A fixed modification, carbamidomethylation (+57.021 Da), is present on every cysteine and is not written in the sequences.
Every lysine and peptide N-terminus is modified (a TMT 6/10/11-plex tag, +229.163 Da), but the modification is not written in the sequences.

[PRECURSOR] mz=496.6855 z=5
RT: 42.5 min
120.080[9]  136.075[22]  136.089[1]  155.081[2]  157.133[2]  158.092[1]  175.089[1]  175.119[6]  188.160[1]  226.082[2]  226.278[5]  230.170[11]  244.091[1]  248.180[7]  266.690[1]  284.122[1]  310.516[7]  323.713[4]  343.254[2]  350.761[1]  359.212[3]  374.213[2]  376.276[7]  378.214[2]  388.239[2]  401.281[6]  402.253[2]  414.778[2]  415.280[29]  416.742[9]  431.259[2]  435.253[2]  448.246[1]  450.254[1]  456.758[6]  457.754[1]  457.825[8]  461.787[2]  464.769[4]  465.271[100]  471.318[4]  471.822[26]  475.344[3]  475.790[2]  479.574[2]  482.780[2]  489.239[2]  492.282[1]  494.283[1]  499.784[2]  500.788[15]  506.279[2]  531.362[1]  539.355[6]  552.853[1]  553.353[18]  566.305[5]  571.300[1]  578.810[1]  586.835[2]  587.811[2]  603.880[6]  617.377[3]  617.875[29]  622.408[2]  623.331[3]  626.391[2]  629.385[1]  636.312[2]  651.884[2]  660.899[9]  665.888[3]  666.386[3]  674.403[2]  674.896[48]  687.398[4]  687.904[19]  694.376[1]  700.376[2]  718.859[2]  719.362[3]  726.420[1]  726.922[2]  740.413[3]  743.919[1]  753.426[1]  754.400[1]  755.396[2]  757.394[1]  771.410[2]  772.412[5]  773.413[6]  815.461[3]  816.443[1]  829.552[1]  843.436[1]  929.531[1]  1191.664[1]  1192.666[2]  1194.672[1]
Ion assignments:
175.119: y1 +R
266.690: y2(2+) +K
323.713: y3(2+) +N
388.239: y4(2+) +E
416.742: y5(2+) +G
929.531: y6 +P
465.271: y6(2+)
310.516: y6(3+)
500.788: y7(2+) +A
566.305: y8(2+) +M
623.331: y9(2+) +N
343.254: b1 +L
350.761: b2(2+) +K
829.552: b3 +E
415.280: b3(2+)
471.822: b4(2+) +I
553.353: b5(2+) +Y
617.875: b6(2+) +E
674.896: b7(2+) +N
740.413: b8(2+) +M
158.092: y1-NH3
629.385: y3-NH3
815.461: y5-NH3
456.758: y6-NH3(2+)
492.282: y7-NH3(2+)
665.888: b7-H2O(2+)
666.386: b7-NH3(2+)
155.081: int PG
226.082: int EN-H2O
244.091: int EN
284.122: int PGE
136.075: imm Y
230.170: whole tag
ID: LKEIYENMAPGENKR
Certainty: almost certain, 99%
Elemental formula: C101[13C]12H186N25[15N]3O31S
Explained intensity: 65%
Measured neutral mass: 2478.391 Da
Order not shown by the fragments: none

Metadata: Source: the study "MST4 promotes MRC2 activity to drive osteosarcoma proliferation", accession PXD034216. Sample source (organism): Homo sapiens. Sample conditions: strain: SaOS-2; material: osteosarcoma cells; tmt mix: MST4 overexpression and empty vector control, three replicates each. Digest: trypsin. The fragmentation method was HCD, and the measurements were made on Orbitrap Fusion.